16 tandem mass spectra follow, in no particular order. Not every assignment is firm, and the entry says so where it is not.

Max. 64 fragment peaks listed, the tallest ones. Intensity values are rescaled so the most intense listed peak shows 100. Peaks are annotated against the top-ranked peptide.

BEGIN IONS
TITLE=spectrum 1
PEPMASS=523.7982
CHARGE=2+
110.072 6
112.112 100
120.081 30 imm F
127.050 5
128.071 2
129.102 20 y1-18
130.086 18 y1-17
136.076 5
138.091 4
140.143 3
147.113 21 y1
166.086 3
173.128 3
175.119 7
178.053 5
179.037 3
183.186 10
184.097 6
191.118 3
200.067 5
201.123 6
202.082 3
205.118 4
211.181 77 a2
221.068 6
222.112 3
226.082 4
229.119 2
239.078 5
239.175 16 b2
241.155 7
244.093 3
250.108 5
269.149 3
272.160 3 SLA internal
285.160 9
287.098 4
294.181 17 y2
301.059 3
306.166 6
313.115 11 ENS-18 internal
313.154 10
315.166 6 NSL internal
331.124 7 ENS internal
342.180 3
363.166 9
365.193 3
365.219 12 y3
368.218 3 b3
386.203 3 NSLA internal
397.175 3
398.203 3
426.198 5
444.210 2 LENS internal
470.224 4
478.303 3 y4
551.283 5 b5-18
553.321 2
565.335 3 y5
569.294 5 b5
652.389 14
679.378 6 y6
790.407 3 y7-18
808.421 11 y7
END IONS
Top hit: [Delta:H(2)C(2)]-VLENSLAFK
Chance of being right: 90%
Theoretical neutral mass: 1045.5808 Da
Precursor mass error: +1.0 ppm
Explained intensity: 49%
Backbone bonds with an ion: 7 of 8
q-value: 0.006
Measured neutral mass: 1045.582 Da
Residues the ladder does not order: V1-L2

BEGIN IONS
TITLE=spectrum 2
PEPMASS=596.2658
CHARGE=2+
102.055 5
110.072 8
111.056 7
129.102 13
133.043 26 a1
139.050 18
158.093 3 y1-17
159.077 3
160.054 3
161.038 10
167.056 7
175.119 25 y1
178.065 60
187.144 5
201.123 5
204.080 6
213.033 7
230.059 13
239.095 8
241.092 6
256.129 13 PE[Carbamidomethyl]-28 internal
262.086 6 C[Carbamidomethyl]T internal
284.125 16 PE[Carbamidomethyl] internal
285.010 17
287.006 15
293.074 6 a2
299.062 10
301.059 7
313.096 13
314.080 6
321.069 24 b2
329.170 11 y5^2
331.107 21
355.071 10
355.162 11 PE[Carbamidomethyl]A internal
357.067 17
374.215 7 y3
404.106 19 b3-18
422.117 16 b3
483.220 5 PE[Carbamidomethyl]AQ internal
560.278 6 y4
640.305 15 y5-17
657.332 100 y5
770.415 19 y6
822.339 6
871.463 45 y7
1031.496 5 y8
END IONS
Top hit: C[Carbamidomethyl]C[Carbamidomethyl]TLPE[Carbamidomethyl]AQR
Chance of being right: 90%
Theoretical neutral mass: 1190.5172 Da
Precursor mass error: -0.2 ppm
Explained intensity: 55%
Backbone bonds with an ion: 7 of 8
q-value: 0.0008
Measured neutral mass: 1190.517 Da
Residues the ladder does not order: A7-Q8

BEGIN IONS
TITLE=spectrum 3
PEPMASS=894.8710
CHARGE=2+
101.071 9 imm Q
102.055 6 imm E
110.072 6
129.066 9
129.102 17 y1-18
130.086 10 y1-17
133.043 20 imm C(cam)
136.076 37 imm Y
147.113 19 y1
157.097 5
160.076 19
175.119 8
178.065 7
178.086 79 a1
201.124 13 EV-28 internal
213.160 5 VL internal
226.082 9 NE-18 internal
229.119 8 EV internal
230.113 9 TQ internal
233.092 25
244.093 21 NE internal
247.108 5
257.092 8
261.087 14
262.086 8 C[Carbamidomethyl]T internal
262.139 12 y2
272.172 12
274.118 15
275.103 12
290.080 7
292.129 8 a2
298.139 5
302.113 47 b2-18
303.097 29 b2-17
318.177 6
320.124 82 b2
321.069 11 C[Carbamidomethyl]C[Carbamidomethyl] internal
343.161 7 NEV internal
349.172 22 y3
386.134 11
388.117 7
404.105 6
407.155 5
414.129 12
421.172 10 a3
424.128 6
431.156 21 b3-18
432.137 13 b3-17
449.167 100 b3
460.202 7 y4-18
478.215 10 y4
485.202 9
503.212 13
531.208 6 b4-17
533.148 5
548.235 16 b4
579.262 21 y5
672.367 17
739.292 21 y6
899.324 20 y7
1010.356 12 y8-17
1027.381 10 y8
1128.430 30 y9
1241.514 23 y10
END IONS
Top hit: [Acetyl]-YNEVLTQC[Carbamidomethyl]C[Carbamidomethyl]TESDK
Chance of being right: 55%
Measured neutral mass: 1787.727 Da

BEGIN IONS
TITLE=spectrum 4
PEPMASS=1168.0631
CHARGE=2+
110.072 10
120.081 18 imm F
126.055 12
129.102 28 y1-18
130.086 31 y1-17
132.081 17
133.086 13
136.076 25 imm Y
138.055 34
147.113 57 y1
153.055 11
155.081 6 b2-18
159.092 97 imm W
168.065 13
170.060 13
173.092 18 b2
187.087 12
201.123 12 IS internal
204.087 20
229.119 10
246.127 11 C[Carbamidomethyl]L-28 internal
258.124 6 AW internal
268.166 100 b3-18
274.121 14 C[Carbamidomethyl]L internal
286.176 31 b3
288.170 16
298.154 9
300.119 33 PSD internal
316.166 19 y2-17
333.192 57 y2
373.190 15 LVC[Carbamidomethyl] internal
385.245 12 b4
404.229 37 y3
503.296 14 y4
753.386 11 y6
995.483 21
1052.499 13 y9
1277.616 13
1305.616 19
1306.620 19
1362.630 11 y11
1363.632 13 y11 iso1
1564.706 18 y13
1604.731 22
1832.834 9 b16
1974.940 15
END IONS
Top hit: ATLVC[Carbamidomethyl]LISDFYPSDVEVAWK + a sodium ion in place of a proton (+21.982 Da) (site open)
Chance of being right: 90%
Measured neutral mass: 2334.112 Da

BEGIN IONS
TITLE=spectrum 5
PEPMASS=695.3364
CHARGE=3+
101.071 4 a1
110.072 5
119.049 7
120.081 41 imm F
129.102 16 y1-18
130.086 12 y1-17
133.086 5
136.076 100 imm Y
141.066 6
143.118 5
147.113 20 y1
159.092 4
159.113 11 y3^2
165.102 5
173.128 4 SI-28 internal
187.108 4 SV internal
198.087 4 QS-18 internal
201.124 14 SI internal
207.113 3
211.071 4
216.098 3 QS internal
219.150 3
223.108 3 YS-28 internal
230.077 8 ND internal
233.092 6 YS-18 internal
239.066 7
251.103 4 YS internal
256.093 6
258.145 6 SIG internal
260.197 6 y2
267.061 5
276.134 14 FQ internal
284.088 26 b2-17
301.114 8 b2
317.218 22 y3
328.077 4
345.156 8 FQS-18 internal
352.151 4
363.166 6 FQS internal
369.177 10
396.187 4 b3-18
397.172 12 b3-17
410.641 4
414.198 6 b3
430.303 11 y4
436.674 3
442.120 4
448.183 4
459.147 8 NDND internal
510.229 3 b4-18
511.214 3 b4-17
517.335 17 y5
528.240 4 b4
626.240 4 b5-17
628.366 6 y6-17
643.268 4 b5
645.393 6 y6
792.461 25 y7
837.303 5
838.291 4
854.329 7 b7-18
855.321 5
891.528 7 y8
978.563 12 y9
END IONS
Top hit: QD[Carbamidomethyl]LNDNDAYSVFQSIGLK
Chance of being right: 45%
Close rivals: [Carbamidomethyl]-QDLNDNDAYSVFQSIGLK, 20%
The site of the modification is ambiguous.
Measured neutral mass: 2082.987 Da

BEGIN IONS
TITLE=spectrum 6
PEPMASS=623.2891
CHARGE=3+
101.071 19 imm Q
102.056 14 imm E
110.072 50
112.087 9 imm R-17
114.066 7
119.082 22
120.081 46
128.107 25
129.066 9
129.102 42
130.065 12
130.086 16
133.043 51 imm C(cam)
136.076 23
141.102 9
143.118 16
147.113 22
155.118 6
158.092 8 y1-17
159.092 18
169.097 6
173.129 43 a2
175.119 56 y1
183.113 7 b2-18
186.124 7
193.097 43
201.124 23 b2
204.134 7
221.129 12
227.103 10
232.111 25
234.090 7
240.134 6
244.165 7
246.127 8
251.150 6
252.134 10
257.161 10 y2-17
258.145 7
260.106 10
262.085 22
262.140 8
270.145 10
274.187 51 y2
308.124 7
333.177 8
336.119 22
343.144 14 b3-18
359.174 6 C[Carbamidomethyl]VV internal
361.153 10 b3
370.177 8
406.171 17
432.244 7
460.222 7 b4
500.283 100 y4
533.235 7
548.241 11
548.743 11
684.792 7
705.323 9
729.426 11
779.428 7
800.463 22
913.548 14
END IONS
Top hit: VTC[Carbamidomethyl]VVVDISQNDPEVR with a calcium ion in place of two protons (+37.947 Da) (unlocalised)
Chance of being right: 40%
Measured neutral mass: 1866.845 Da

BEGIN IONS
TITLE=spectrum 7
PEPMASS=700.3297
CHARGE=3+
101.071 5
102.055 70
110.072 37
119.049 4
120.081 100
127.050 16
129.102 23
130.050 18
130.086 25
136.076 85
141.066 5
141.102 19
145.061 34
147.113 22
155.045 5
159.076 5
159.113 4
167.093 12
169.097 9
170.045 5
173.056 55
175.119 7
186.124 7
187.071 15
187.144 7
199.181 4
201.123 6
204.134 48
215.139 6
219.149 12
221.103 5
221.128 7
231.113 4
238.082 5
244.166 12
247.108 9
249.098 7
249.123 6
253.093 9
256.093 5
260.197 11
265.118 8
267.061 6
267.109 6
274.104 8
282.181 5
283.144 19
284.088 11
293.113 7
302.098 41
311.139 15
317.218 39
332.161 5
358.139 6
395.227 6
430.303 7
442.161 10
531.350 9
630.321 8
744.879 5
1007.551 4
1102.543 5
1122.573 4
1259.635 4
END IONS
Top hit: no reliable match
Measured neutral mass: 2097.967 Da

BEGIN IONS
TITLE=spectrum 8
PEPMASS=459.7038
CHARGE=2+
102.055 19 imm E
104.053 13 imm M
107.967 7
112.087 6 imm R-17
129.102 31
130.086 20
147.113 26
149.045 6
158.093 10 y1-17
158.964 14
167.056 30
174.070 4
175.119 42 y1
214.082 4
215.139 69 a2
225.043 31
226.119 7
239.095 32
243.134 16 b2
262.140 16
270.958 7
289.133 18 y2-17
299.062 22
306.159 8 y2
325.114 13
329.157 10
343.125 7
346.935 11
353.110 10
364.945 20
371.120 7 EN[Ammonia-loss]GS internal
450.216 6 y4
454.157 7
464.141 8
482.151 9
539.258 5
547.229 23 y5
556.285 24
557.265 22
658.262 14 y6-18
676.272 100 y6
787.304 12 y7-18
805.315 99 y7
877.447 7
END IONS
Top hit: IEEN[Ammonia-loss]GSMR
Chance of being right: 75%
Measured neutral mass: 917.393 Da

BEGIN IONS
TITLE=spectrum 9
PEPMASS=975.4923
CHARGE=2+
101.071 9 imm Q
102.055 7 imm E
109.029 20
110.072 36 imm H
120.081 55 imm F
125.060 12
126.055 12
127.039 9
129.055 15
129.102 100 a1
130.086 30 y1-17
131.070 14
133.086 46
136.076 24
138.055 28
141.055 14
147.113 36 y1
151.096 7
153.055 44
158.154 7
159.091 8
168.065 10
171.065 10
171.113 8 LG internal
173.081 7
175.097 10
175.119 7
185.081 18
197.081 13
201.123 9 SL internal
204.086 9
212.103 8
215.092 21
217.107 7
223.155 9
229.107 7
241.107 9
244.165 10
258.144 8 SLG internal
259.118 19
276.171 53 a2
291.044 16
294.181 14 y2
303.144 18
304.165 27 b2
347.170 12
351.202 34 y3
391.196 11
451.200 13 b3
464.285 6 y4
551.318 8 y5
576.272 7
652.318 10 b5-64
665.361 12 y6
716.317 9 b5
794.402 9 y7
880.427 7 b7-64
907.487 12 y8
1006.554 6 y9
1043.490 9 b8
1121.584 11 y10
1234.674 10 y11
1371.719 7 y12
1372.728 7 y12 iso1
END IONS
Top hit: [Carbamidomethyl]-VFM[Oxidation]QHIDVLENSLGFK
Chance of being right: 75%
Measured neutral mass: 1948.970 Da

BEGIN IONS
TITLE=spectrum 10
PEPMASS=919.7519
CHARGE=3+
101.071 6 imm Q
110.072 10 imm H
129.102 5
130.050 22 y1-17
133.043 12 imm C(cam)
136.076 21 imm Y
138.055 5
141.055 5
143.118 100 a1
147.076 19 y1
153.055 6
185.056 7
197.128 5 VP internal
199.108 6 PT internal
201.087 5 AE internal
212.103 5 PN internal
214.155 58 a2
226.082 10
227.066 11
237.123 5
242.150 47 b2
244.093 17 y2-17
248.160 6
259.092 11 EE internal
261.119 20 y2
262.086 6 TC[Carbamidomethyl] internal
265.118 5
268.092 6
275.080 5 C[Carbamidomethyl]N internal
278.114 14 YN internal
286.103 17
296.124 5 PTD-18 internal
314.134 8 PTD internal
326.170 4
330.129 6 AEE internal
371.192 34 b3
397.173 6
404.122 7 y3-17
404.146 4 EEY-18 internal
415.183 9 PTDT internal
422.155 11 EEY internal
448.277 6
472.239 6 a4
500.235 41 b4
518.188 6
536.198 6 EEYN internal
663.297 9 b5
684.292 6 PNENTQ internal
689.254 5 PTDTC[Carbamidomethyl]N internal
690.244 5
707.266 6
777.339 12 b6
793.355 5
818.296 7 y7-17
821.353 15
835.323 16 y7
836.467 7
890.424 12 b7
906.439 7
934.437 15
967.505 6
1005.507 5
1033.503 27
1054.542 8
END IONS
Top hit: [Carbamidomethyl]-LAEEYNIPNENTQHLVPTDTC[Carbamidomethyl]NQ
Chance of being right: 40%
Measured neutral mass: 2756.234 Da

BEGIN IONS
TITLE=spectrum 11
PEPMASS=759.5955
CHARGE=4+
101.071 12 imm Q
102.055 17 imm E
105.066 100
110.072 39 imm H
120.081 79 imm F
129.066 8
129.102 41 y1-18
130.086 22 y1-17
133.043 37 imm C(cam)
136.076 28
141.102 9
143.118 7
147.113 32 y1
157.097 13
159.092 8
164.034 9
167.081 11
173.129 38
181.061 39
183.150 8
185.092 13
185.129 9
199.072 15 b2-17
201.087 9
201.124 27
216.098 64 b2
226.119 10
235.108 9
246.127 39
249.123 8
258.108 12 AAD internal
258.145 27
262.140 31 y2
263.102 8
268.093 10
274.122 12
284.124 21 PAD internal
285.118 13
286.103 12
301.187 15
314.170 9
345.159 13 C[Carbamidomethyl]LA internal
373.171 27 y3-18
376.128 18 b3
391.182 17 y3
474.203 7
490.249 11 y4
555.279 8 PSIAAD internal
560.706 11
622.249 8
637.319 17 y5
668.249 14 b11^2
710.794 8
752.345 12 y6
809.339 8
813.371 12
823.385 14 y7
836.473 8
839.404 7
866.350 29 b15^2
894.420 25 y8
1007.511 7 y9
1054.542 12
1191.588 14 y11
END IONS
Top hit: SQC[Carbamidomethyl]LAEIEHDNIPADLPSIAADFVEDK + a calcium ion in place of two protons (+37.947 Da) (site open)
Chance of being right: 90%
Measured neutral mass: 3034.353 Da

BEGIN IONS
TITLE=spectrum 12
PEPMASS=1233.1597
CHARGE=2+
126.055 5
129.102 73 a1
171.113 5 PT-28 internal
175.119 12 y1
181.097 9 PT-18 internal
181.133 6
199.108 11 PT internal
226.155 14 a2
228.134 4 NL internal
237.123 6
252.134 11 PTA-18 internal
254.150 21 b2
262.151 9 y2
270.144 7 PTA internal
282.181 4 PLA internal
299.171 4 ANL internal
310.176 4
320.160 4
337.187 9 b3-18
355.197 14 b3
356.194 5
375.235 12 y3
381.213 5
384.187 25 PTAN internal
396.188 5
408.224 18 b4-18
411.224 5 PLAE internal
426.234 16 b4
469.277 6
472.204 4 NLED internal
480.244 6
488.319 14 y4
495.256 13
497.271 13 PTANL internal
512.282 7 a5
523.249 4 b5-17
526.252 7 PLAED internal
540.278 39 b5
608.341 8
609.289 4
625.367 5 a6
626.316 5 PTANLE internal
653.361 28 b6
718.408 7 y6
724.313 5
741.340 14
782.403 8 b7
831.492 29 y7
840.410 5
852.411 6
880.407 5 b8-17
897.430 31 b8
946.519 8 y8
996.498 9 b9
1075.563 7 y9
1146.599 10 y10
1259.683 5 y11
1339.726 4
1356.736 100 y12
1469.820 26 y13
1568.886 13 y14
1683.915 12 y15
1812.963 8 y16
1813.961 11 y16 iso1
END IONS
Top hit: [Carbamidomethyl]-VPTANLEDVLPLAEDLTEILSR
Chance of being right: 75%
Measured neutral mass: 2464.305 Da

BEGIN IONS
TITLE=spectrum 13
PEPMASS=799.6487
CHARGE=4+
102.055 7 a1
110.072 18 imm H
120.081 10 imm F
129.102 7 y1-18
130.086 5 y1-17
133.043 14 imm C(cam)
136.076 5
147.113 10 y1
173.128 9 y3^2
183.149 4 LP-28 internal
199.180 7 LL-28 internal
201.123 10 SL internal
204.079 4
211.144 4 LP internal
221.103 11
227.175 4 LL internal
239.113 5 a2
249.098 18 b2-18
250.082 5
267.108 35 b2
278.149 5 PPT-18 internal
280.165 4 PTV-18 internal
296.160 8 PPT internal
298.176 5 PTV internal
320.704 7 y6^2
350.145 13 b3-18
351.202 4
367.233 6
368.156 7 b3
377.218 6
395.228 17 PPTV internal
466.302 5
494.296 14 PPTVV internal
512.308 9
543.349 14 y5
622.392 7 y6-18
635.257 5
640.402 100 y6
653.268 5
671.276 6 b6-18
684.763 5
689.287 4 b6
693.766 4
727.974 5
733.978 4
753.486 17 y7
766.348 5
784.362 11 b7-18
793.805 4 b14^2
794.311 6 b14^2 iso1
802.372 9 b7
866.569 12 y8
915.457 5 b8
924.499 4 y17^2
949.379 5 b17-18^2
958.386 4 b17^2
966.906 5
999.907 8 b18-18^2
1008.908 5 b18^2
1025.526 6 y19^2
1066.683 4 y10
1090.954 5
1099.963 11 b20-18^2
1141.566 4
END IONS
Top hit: EHTFSSLLC[Carbamidomethyl]ASDAELSETLSLLLPPTVVK + a calcium ion in place of two protons (+37.947 Da) (site open)
Chance of being right: 90%
Measured neutral mass: 3194.566 Da

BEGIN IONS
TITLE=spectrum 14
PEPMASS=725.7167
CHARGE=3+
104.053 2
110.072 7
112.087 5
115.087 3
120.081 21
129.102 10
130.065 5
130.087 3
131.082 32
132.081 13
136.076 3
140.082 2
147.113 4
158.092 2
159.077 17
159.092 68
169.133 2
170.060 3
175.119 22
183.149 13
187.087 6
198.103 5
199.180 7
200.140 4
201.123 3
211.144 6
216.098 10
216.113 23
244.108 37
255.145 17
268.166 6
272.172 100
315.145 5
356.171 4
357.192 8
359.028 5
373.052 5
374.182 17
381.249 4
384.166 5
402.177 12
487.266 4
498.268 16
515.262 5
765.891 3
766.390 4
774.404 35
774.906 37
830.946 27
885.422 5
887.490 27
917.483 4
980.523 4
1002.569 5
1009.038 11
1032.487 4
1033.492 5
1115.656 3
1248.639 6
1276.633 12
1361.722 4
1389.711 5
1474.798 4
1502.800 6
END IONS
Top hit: no confident match
Measured neutral mass: 2174.128 Da

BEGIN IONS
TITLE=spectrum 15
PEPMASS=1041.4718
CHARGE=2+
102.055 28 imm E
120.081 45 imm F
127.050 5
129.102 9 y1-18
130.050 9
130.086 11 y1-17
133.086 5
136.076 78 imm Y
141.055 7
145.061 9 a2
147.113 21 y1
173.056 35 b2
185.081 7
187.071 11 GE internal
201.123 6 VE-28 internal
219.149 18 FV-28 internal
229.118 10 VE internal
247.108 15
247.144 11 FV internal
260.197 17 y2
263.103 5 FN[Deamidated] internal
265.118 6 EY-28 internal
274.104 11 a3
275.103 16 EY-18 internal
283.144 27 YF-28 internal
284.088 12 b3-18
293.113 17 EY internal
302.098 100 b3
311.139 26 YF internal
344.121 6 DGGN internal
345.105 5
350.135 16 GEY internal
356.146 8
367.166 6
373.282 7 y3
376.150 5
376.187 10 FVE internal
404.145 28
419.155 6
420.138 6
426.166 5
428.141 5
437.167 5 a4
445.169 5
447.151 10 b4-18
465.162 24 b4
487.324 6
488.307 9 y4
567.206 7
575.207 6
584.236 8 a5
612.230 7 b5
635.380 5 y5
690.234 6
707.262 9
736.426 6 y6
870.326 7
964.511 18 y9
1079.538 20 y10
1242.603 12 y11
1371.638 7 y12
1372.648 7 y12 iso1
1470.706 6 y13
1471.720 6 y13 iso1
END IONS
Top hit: DGEYFVEYDGGNTFN[Deamidated]ILK
Chance of being right: 95%
Theoretical neutral mass: 2080.9266 Da
Precursor mass error: +1.2 ppm
Explained intensity: 81%
Backbone bonds with an ion: 14 of 17
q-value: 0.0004
Measured neutral mass: 2080.929 Da
Residues the ladder does not order: D1-G2, G10-N12

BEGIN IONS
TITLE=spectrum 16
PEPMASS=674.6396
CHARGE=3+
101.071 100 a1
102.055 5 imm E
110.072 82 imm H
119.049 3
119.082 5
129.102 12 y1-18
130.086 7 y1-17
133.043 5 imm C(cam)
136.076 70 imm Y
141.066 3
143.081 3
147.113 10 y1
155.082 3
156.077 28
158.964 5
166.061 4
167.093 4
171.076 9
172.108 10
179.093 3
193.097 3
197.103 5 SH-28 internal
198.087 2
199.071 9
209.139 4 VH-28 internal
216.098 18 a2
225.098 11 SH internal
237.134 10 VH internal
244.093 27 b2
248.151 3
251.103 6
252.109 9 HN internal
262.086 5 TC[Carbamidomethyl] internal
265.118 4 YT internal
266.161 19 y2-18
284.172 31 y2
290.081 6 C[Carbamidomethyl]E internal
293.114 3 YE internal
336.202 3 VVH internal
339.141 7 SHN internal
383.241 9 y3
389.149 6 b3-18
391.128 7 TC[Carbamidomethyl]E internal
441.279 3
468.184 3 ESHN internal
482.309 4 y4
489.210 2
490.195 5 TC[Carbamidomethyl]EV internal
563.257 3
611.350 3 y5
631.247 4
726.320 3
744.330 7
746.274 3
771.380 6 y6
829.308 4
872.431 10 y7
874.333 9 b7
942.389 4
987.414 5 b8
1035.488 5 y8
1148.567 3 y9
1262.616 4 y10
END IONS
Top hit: [Carbamidomethyl]-ADYESHNLYTC[Carbamidomethyl]EVVHK
Chance of being right: 60%
Close rivals: AD[Carbamidomethyl]YESHNLYTC[Carbamidomethyl]EVVHK, 10%
The site of the modification is ambiguous.
Measured neutral mass: 2020.897 Da

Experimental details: Sample source (organism): Rattus norvegicus. Peptides were generated by digestion with trypsin.